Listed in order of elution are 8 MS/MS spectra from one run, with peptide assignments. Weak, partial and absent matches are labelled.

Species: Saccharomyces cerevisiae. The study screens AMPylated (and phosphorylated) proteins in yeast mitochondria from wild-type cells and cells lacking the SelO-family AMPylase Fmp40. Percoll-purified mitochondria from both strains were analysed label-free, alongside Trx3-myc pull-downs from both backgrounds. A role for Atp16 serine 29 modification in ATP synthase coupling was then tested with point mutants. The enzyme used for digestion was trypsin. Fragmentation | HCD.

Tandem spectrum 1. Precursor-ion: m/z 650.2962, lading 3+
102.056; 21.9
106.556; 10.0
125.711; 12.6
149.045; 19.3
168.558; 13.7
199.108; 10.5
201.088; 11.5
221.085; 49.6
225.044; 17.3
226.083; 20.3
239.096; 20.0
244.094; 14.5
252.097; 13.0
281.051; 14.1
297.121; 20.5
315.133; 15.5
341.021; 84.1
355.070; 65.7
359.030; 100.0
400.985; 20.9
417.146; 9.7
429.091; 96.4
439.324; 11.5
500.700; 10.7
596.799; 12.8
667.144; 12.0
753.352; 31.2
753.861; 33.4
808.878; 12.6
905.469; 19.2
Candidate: ENAEPTDSAEATEAEEKK
Conf.: strong
Lower-ranked matches: none in contention
Modified residues: none; Formula: C78H125N21O37; Precursor error: +6.3 ppm; Share of listed intensity explained: 25%; Source protein: Mitochondrial distribution and morphology protein 38 (MDM38, Q08179); Residues: 489-506
Peaks accounted for:
102.056: a1+
226.083: b2-H2O+
244.094: b2+
297.121: b3-H2O+
315.133: b3+
596.799: y11++
753.352: y14++
753.861: y14++ isotope
808.878: y15-H2O++
905.469: y8+

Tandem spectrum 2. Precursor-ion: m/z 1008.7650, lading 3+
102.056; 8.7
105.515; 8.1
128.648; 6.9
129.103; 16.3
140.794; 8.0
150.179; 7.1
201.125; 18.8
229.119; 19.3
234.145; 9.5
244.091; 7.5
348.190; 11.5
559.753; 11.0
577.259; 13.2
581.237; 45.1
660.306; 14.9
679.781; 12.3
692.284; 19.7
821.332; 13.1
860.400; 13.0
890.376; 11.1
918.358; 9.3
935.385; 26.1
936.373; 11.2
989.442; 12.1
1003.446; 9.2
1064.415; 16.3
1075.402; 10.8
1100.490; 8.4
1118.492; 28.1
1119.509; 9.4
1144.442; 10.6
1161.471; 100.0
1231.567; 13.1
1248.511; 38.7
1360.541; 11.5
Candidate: VESDKTAEEELSSGGEQSPENEDDNNSK
Conf.: very strong
Lower-ranked matches: none in contention
Modified residues: none; Formula: C118H186N34O59; Precursor error: +4.4 ppm; Share of listed intensity explained: 80%; Source protein: Mitochondrial intermembrane space import and assembly protein 40 (MIA40, P36046); Residues: 77-104
Peaks accounted for:
102.056: immonium E
129.103: y1-H2O+
201.125: a2+
229.119: b2+
234.145: y2+
348.190: y3+
559.753: b10++
577.259: y5+
581.237: y10++
679.781: y12-H2O++
692.284: y6+
821.332: y7+
860.400: b8+
918.358: y8-NH3+
935.385: y8+
989.442: b9+
1064.415: y9+
1100.490: b10-H2O+
1118.492: b10+
1144.442: y10-NH3+
1161.471: y10+
1231.567: b11+
1248.511: y11+

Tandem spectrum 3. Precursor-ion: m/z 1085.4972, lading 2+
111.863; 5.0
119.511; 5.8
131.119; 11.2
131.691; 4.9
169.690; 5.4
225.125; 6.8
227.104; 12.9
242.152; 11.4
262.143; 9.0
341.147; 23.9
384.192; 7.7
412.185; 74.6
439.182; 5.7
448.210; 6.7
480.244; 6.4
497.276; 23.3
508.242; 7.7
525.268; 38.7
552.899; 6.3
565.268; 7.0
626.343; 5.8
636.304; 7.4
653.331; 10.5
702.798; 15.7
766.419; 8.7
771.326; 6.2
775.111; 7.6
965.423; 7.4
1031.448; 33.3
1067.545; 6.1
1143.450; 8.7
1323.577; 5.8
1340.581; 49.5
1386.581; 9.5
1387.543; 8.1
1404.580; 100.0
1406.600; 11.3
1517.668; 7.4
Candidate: LQPENAIPM(ox)EPWNGEADDK
Conf.: strong
Lower-ranked matches: none in contention
Modified residues: oxidation on M9; Formula: C93H140N24O34S; Precursor error: +5.3 ppm; Share of listed intensity explained: 76%; Source protein: Mitochondrial import inner membrane translocase subunit TIM50 (TIM50, Q02776); Residues: 301-319
Peaks accounted for:
225.125: b2-NH3+
227.104: internal-PE
242.152: b2+
262.143: y2+
341.147: internal-PEN
412.185: internal-PENA
448.210: y4+
525.268: internal-PENAI
565.268: b5-NH3+
636.304: b6-NH3+
653.331: b6+
702.798: y12++
766.419: b7+
1031.448: y9+
1143.450: y10-NH3+
1340.581: y12-CH4SO+
1386.581: y12-H2O+
1387.543: y12-NH3+
1404.580: y12+
1517.668: y13+

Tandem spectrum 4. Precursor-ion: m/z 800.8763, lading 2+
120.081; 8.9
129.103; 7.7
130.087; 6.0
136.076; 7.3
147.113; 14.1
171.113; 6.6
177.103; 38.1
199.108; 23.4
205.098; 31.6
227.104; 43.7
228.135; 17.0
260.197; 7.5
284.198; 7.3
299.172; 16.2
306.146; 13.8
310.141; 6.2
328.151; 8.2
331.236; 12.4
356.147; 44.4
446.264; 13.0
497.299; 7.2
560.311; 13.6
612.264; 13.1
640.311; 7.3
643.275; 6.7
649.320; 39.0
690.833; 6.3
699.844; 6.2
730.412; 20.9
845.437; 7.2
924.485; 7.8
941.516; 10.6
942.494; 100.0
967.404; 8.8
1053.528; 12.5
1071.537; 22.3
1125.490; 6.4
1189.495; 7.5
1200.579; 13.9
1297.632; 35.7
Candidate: LNALNAEM(ox)SESMFK
Conf.: moderate
Lower-ranked matches: LNALNAEMSESM(ox)FK (very weak)
Positional isomers that this scan does not fully resolve.
Source protein: Small ribosomal subunit protein mS47 (EHD3, P28817); Residues: 58-71
Peaks accounted for (best match):
120.081: immonium F
129.103: y1-H2O+
130.087: y1-NH3+
147.113: y1+
228.135: b2+
299.172: b3+
643.275: y11-NH3++
1125.490: y10-CH4SO+
1189.495: y10+

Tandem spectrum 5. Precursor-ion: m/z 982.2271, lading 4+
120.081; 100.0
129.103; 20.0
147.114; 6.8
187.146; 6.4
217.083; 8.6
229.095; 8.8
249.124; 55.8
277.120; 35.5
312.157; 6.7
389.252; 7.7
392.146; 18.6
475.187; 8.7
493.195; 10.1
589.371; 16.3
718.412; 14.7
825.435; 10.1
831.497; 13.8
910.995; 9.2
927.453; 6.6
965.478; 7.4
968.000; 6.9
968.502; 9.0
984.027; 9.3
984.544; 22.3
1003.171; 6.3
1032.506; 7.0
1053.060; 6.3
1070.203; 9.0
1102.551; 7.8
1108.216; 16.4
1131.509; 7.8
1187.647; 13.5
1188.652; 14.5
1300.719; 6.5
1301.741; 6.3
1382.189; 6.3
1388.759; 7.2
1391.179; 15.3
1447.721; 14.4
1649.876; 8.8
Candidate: FEDTLNNSLLSDDDKDAVDGISSSSLNNQIESLNKK
Conf.: strong
Lower-ranked matches: none in contention
Modified residues: none; Formula: C163H265N45O67; Precursor error: +2.0 ppm; Share of listed intensity explained: 63%; Source protein: MICOS complex subunit MIC19 (MIC19, P43594); Residues: 71-106
Peaks accounted for:
120.081: immonium F
129.103: y1-H2O+
147.114: y1+
217.083: internal-DT
229.095: internal-NN
249.124: a2+
277.120: b2+
389.252: y3+
392.146: b3+
475.187: b4-H2O+
493.195: b4+
589.371: y5+
718.412: y6+
831.497: y7+
1187.647: y10+
1188.652: y10+ isotope
1300.719: y11+

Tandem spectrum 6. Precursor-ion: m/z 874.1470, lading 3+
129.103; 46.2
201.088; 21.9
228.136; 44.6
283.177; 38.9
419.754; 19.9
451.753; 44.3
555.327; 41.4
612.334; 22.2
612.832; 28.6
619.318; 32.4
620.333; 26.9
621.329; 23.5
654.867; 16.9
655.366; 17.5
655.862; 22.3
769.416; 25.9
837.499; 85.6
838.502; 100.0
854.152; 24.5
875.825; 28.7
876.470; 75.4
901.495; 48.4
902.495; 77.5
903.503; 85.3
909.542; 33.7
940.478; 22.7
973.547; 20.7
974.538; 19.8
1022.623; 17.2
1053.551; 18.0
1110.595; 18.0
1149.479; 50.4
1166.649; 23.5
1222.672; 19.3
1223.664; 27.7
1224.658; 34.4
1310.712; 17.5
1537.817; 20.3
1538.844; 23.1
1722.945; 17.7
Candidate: INPDDRIDILGLAELAPGKPVTM(ox)R
Conf.: weak
Lower-ranked matches: none in contention
Peaks accounted for:
228.136: b2+
555.327: y5-CH4SO+
619.318: y5+
837.499: y8-CH4SO+
901.495: y8+
1223.664: b23++
1310.712: precursor++

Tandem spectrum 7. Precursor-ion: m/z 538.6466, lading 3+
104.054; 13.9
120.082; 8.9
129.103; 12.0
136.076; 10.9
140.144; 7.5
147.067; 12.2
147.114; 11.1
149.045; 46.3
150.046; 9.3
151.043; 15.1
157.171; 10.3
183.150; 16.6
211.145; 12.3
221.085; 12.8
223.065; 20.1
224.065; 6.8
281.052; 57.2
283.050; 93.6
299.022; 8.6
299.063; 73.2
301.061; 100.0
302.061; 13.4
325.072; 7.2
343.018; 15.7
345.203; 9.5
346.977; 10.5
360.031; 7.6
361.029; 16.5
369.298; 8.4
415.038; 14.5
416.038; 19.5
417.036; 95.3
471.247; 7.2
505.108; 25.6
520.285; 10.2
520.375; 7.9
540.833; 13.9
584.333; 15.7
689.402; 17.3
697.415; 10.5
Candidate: RWQILIDPGLGFAK
Conf.: strong
Lower-ranked matches: none in contention
Modified residues: none; Formula: C77H120N20O18; Precursor error: +5.6 ppm; Share of listed intensity explained: 10%; Source protein: Folic acid synthesis protein FOL1 (FOL1, P53848); Residues: 709-722
Peaks accounted for:
120.082: immonium F
129.103: y1-H2O+
147.114: y1+
345.203: y7++
471.247: b3+
584.333: b4+
689.402: y7+
697.415: b5+

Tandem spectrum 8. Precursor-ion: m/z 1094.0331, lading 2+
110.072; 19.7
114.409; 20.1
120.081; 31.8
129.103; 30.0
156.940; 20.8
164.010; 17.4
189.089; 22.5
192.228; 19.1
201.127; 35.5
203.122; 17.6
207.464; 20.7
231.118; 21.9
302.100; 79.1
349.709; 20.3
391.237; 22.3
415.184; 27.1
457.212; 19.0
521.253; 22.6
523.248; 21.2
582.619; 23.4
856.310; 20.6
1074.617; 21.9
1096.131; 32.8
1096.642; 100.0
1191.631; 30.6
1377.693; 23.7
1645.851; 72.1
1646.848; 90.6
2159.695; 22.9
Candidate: DADIEPEDIDEVILVGGMTR
Conf.: weak
Lower-ranked matches: none in contention
Peaks accounted for:
302.100: b3+
415.184: b4+
521.253: y5+
1074.617: y10+